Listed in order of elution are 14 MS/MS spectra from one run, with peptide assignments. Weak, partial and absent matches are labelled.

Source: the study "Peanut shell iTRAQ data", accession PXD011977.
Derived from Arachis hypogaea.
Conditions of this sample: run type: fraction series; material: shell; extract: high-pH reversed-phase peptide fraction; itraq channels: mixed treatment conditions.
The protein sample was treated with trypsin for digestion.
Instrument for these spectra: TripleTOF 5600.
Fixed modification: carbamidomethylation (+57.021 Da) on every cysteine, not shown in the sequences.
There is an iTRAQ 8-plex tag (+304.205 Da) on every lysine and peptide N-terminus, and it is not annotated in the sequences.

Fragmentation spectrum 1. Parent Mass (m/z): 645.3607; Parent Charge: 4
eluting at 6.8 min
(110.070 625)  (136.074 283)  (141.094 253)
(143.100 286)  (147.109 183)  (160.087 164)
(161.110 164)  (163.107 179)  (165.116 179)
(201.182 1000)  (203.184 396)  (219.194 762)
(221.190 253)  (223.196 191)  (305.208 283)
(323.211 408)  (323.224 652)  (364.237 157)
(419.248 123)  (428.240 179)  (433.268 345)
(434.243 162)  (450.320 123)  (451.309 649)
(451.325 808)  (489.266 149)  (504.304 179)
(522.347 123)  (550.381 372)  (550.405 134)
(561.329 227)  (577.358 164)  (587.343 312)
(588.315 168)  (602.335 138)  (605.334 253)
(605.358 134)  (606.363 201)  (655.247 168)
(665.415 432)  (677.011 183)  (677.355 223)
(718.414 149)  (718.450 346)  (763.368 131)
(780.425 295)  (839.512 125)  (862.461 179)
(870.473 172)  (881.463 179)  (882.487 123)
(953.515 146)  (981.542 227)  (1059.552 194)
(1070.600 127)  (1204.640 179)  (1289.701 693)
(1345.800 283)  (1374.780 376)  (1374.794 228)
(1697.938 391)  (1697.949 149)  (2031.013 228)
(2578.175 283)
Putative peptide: unknown

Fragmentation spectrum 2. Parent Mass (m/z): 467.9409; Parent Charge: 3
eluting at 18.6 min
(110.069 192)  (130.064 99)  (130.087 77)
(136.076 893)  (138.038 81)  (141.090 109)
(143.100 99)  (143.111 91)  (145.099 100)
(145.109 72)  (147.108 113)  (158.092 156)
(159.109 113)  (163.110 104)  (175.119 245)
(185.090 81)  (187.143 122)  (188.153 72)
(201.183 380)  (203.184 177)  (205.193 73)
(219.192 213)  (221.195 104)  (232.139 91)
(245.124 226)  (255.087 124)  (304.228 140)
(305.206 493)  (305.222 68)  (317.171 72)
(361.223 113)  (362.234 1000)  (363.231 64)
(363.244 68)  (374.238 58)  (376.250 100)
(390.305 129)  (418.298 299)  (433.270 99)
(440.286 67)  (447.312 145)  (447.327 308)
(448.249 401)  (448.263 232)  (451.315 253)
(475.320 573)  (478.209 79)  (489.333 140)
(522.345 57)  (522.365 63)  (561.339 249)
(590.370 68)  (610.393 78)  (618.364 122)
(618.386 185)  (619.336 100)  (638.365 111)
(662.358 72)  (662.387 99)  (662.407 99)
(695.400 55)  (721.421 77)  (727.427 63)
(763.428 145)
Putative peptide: GIYTTLSVSR via the M+1 peak
Confidence: confident, 99%
Residues whose order the peaks leave open: V8-S9
Ion assignments: 136.08 Y immonium | 158.09 y1-NH3 | 175.12 y1 | 245.12 y2-NH3 | 361.22 y3 | 362.23 b1 | 447.33 a2 | 448.25 y4 | 475.32 b2 | 561.34 y5 | 610.39 a3 | 662.39 y6 | 721.42 b4-H2O | 763.43 y7

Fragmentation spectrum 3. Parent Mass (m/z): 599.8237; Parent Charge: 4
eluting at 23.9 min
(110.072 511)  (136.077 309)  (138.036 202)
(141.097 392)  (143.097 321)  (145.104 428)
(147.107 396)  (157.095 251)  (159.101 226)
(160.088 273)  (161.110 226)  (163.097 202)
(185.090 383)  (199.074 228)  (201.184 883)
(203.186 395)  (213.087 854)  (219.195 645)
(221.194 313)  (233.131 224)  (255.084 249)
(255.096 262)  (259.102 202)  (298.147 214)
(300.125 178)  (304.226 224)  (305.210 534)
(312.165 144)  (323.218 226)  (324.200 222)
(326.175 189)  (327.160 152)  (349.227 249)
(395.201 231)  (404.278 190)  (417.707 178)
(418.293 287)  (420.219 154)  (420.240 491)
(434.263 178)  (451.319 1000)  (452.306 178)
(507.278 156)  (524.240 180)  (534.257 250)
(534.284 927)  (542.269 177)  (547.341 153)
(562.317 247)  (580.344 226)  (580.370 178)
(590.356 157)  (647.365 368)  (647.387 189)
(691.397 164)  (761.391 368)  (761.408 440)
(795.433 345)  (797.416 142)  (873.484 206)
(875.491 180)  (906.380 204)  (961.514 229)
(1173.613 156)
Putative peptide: N[Deamidated]NINLSPDISEVSQEK
Confidence: probable, 90%
Other possibilities: NN[Deamidated]INLSPDISEVSQEK (unlikely, 5%)
Positional isomers that this scan does not fully resolve.
Precursor mass error: -1.5 ppm
Organism: Arachis hypogaea
Residues whose order the peaks leave open: L5-S6, P7-D8, I9-Q14
Ion assignments (top candidate): 420.24 b1 | 451.32 y1 | 534.28 b2 | 580.37 y2 | 647.37 b3 | 691.40 y3-NH3 | 761.41 b4 | 961.51 b6 | 1173.61 b8

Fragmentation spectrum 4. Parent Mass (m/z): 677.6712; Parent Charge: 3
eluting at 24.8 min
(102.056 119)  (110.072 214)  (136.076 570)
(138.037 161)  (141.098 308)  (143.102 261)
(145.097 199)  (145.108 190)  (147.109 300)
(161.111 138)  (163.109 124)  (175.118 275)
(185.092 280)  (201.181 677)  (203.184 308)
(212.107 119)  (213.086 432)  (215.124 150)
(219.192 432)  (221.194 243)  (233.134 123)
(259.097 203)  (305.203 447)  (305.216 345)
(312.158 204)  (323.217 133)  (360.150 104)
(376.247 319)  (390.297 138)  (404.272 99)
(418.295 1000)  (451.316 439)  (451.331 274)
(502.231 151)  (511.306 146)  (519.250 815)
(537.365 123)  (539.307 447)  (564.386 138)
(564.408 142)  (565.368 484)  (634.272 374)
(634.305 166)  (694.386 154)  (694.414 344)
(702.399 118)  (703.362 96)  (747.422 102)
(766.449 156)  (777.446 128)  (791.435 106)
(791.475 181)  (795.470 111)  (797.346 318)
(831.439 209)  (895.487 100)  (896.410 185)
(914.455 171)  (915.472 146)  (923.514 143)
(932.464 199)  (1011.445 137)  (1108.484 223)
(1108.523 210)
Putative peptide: IFETQPDVYN[Deamidated]NTER
Confidence: confident, 99%
Precursor mass error: +0.9 ppm
Residues whose order the peaks leave open: N11-E13
Ion assignments: 102.06 E immonium | 136.08 Y immonium | 175.12 y1 | 312.16 internal PDV | 390.30 a1 | 418.30 b1 | 502.23 y4-NH3 | 519.25 y4 | 537.37 a2 | 565.37 b2 | 634.27 y5 | 694.41 b3 | 777.45 b4-H2O | 795.47 b4 | 797.35 y6 | 896.41 y7 | 923.51 b5 | 1011.45 y8 | 1108.48 y9

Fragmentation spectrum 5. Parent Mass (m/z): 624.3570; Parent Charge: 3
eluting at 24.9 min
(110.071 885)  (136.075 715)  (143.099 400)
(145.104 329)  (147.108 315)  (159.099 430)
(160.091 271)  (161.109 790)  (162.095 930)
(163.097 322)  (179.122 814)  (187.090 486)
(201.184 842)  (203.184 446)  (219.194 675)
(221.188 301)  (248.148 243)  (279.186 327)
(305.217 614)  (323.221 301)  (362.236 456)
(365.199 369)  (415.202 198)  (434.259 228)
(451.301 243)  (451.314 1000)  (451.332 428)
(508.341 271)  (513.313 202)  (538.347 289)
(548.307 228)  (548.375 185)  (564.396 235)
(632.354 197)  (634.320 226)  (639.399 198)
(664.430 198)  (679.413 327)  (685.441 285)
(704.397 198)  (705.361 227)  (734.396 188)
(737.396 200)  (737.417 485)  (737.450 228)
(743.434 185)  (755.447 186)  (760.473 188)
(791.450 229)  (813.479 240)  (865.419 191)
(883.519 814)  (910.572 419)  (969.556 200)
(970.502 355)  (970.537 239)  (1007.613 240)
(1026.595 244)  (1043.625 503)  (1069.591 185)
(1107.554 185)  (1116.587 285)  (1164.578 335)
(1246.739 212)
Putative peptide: EAEAISLDVTSK
Confidence: unlikely, 25%
Other possibilities: N[Deamidated]QSETTLLDLK (unlikely, 15%)
Different peptides fit this precursor.
Ion assignments (top candidate): 434.26 b1 | 451.31 y1 | 538.35 y2 | 634.32 b3 | 639.40 y3 | 705.36 b4

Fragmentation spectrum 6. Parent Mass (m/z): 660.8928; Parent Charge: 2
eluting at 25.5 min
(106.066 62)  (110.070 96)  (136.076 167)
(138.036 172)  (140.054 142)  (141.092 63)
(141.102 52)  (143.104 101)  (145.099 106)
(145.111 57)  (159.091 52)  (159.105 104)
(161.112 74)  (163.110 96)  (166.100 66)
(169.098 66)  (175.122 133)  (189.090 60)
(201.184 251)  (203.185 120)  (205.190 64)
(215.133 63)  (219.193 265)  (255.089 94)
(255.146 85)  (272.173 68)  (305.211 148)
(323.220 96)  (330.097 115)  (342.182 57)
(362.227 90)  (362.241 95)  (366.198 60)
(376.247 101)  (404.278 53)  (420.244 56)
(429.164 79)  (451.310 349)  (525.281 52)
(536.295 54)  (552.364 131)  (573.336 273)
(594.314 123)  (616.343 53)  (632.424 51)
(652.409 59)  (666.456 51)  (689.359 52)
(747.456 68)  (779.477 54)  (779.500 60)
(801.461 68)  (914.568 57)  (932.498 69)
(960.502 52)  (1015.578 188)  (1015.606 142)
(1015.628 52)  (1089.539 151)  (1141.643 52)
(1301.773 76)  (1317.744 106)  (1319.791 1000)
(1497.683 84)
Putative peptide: TLLDTLSPR via the M+1 peak
Confidence: likely, 75%
Ion assignments: 175.12 y1 | 255.15 y2-NH3 | 272.17 y2 | 305.21 intact tag | 342.18 y3-NH3 | 573.34 y5 | 632.42 b3 | 747.46 b4 | 801.46 y7 | 1319.79 prec

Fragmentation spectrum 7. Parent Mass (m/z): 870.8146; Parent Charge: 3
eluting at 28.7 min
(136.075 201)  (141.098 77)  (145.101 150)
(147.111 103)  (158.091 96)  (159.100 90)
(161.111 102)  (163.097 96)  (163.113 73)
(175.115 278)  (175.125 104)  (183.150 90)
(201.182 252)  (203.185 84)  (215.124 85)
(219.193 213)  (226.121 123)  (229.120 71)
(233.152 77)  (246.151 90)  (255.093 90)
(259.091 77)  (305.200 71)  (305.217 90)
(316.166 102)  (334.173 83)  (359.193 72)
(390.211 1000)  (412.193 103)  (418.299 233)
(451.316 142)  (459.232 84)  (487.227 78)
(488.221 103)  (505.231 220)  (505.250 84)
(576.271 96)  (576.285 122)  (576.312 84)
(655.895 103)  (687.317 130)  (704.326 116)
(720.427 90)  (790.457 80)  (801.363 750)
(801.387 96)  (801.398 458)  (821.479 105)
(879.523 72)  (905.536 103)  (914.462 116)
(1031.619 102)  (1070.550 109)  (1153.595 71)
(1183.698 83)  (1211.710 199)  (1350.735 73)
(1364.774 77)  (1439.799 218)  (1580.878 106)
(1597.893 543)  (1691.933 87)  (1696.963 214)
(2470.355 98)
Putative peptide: LTYRPIYVETGVIPQAN[Deamidated]GSAR
Confidence: confident, 98%
Precursor mass error: +3.8 ppm
Organism: Arachis hypogaea
Residues whose order the peaks leave open: T2-Y7, G18-R21
Ion assignments: 136.08 Y immonium | 158.09 y1-NH3 | 226.12 internal PQ | 229.12 internal VE | 316.17 y3-NH3 | 390.21 y4 | 418.30 b1 | 487.23 y5-H2O | 505.23 y5 | 576.27 y6 | 655.90 b8^2 | 687.32 y7-NH3 | 704.33 y7 | 720.43 b9^2 | 790.46 b11-H2O^2 | 801.39 y8 | 821.48 b4-NH3 | 905.54 b13^2 | 914.46 y9 | 1031.62 b6-NH3 | 1070.55 y11 | 1153.60 y12-H2O | 1211.71 b7 | 1439.80 b9 | 1580.88 b11-NH3 | 1597.89 b11 | 1696.96 b12

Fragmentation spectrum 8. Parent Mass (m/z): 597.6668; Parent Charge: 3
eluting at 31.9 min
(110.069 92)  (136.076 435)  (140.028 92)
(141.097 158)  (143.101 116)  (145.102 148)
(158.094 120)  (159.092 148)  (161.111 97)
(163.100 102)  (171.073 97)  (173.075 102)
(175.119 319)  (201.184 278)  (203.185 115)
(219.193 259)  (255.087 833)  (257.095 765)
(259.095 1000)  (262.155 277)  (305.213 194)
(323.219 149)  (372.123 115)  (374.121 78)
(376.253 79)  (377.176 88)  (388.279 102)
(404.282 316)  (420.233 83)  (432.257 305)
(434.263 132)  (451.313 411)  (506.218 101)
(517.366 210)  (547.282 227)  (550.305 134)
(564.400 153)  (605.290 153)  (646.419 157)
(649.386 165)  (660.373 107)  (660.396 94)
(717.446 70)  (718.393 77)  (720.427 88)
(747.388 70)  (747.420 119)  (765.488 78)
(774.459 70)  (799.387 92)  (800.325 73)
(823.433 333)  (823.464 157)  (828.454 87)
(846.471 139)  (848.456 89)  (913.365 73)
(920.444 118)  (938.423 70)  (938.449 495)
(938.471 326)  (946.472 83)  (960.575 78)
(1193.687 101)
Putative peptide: VIEAQDLLVEN[Deamidated]SR
Confidence: confident, 98%
Precursor mass error: +3.2 ppm
Residues whose order the peaks leave open: D6-L8
Ion assignments: 158.09 y1-NH3 | 175.12 y1 | 262.16 y2 | 305.21 intact tag | 377.18 y3 | 404.28 b1 | 506.22 y4 | 517.37 b2 | 605.29 y5 | 646.42 b3 | 717.45 b4 | 946.47 y8

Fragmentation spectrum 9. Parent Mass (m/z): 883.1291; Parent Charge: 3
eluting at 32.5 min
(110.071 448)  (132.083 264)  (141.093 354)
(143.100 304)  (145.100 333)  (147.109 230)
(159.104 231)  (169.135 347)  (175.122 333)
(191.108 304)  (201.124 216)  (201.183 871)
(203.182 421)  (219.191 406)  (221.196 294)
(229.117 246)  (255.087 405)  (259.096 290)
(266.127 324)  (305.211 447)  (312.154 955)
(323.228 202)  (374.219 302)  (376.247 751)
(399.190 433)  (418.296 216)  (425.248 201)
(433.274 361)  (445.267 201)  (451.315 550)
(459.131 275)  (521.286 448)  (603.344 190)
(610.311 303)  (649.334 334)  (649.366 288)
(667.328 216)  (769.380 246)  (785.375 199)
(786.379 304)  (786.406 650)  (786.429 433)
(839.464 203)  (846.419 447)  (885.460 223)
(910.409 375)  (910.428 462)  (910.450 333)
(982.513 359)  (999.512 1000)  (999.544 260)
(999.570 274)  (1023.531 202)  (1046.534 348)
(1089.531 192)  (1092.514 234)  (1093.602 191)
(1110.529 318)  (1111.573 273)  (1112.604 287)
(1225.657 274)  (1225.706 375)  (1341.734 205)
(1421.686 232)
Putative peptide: ASM[Oxidation]GQDLSPVDLINVHQFAQR via the M+1 peak
Confidence: confident, 99%
Residues whose order the peaks leave open: S2-M3, Q5-D6, L7-S8, P9-D11, A19-R21
Ion assignments: 110.07 H immonium | 305.21 intact tag | 312.15 internal PVD | 374.22 y3 | 376.25 b1 | 445.27 b2-H2O | 521.29 y4 | 610.31 b3 | 649.33 y5 | 667.33 b4 | 769.38 y6-NH3 | 786.41 y6 | 846.42 b6-CH4SO | 885.46 y7 | 910.43 b6 | 999.51 y8 | 1046.53 b8-CH4SO | 1092.51 b8-H2O | 1110.53 b8 | 1112.60 y9 | 1225.66 y10 | 1421.69 b11

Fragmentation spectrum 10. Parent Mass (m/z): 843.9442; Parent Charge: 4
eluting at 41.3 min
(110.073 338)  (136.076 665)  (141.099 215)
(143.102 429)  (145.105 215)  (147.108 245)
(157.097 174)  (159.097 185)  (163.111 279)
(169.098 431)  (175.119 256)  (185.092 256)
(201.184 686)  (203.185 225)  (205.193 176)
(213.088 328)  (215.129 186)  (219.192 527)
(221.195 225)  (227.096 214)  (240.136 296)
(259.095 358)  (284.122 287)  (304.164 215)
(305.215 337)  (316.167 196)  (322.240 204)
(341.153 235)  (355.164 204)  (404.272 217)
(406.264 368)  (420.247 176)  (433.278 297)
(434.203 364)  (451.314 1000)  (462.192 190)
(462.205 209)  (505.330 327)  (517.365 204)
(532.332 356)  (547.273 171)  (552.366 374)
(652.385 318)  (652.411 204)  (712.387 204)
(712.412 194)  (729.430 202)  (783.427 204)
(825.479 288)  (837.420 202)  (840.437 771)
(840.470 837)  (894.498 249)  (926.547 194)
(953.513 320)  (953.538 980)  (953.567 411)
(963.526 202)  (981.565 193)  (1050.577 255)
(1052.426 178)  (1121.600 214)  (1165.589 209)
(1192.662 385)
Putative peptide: TVFMGLPAAPDAAPSGGYISPQDLCTK
Confidence: probable, 90%
Precursor mass error: +3.6 ppm
Organism: Arachis hypogaea
Residues whose order the peaks leave open: P10-S20, P21-D23
Ion assignments: 136.08 Y immonium | 284.12 internal APD | 406.26 b1 | 451.31 y1 | 462.19 internal PSGGY | 505.33 b2 | 552.37 y2 | 652.39 b3 | 712.39 y3 | 783.43 b4 | 825.48 y4 | 840.47 b5 | 953.54 b6 | 1050.58 b7 | 1165.59 y7 | 1192.66 b9

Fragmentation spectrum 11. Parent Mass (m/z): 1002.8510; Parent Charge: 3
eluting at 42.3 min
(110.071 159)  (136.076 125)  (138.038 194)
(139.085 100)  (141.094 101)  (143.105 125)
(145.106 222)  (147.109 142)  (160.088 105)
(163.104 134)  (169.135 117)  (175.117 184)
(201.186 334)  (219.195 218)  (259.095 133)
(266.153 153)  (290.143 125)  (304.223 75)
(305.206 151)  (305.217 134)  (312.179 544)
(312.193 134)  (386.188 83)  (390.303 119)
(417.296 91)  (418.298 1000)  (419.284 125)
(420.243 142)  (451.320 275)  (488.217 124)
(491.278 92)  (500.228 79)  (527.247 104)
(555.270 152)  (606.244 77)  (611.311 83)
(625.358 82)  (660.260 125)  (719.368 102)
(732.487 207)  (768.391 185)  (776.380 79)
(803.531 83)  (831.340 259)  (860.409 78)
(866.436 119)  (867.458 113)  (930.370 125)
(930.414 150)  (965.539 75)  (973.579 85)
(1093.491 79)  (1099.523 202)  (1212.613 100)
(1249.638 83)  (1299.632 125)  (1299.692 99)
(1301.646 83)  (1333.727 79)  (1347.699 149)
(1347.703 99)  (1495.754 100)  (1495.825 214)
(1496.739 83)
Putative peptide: IPQFDGN[Deamidated]GNVYPVSLMTVNVGADHR via the M+1 peak
Confidence: possible, 45%
Other possibilities: IPQFDGNGNVYPVSLMTVNVGADHR via the M+2 peak (unlikely, 30%); IPQFDGNGN[Deamidated]VYPVSLMTVNVGADHR via the M+1 peak (unlikely, 10%)
A deamidated peptide is hard to tell from a heavier isotope of the unmodified one.
Ion assignments (top candidate): 110.07 H immonium | 136.08 Y immonium | 175.12 y1 | 312.18 y2 | 390.30 a1 | 418.30 b1 | 488.22 internal PQFD | 555.27 y5 | 660.26 internal PQFDGN[Deamidated] | 867.46 y8 | 1099.52 y10 | 1212.61 y11 | 1299.63 y12 | 1347.70 b10 | 1495.75 y14

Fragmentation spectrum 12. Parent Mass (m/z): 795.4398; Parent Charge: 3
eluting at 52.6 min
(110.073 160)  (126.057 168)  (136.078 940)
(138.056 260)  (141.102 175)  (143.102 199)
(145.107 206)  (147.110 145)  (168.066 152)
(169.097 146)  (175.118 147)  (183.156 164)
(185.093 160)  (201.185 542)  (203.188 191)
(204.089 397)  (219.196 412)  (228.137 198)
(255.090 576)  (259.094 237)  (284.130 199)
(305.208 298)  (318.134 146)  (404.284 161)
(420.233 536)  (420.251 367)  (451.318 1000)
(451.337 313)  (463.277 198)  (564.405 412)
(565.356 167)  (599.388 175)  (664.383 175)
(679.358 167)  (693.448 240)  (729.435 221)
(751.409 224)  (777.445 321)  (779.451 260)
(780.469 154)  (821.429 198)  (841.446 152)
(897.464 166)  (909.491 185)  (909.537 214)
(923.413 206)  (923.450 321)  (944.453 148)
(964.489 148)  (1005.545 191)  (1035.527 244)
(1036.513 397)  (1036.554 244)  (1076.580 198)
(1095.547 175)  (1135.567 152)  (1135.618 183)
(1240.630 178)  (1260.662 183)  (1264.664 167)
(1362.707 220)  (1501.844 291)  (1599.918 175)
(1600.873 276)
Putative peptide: TSADEN[Deamidated]LVQVLESEIK
Confidence: confident, 98%
Precursor mass error: +1.3 ppm
Residues whose order the peaks leave open: T1-D4, E5-N6, Q9-V10
Ion assignments: 451.32 y1 | 564.41 y2 | 679.36 b4 | 693.45 y3 | 780.47 y4 | 909.54 y5 | 923.41 b6 | 1036.51 b7 | 1135.57 b8 | 1362.71 b10

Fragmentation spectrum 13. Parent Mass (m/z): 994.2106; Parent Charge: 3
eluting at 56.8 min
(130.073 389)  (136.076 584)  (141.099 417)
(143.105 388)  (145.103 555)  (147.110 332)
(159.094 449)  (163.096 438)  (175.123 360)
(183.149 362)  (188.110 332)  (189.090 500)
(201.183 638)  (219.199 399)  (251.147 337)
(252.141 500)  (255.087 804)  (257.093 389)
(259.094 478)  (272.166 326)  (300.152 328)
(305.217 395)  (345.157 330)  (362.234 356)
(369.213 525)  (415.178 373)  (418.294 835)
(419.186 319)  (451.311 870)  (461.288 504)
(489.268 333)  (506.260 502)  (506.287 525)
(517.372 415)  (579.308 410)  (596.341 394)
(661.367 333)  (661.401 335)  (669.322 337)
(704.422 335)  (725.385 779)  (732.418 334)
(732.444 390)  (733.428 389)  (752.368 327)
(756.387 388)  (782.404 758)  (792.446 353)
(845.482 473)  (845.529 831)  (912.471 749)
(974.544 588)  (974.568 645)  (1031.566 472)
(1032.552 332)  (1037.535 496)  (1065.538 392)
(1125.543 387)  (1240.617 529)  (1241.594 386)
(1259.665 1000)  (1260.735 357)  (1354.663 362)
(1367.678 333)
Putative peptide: IQDAIEGLDVGVLINNVGVSYPYAR via the M+1 peak
Confidence: possible, 55%
Ion assignments: 136.08 Y immonium | 418.29 b1 | 506.26 y9^2 | 704.42 a4 | 732.42 b4 | 733.43 b4+i | 912.47 y8 | 974.54 b6 | 1031.57 b7 | 1259.67 b9

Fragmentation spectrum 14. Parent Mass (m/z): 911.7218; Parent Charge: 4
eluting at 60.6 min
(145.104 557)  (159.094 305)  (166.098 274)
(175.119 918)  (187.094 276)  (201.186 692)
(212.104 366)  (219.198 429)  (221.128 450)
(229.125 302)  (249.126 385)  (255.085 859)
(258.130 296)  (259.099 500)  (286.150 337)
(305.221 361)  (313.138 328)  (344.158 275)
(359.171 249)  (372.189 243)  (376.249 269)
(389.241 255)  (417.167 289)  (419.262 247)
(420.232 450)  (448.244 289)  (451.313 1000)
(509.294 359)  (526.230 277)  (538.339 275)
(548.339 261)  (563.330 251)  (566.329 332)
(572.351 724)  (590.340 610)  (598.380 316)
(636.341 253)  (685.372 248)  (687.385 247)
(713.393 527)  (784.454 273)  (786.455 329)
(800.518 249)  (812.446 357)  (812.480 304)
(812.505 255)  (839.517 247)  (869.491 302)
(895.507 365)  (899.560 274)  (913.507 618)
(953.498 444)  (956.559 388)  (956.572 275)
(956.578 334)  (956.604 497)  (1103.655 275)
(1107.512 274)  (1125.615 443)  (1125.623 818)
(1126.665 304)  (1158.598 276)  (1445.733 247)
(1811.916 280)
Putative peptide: GFGFVTFQTAEDVEAALNAMN[Deamidated]GVEIEGRPLR
Confidence: possible, 50%
Other possibilities: GFGFVTFQTAEDVEAALNAMNGVEIEGRPLR via the M+1 peak (unlikely, 35%)
Ion assignments (top candidate): 175.12 y1 | 509.29 b2 | 538.34 a3 | 563.33 y10^2 | 566.33 b3 | 598.38 y5 | 713.39 b4 | 812.45 b5 | 895.51 b6-H2O | 913.51 b6 | 1125.62 y10 | 1811.92 y17